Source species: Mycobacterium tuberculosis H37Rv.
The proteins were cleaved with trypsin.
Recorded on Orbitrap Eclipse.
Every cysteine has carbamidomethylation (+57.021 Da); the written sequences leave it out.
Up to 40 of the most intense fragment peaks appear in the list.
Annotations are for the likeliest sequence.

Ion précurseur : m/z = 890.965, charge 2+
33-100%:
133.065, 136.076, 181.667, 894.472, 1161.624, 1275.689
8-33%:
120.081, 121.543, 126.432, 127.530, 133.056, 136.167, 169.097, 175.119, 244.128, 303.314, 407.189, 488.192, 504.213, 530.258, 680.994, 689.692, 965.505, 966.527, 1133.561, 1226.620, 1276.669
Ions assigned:
  175.119 y1
  530.258 y4
  894.472 y8
  965.505 y9
  1161.624 y11
  1275.689 y12
  244.128 b3
  407.189 b4
  169.097 int(AP)
  136.076 immonium Y
Proposed peptide: SGVYVNPVAPPAVPEER (0.99)
Formula: C80H125N21O25
Matched intensity: 51%
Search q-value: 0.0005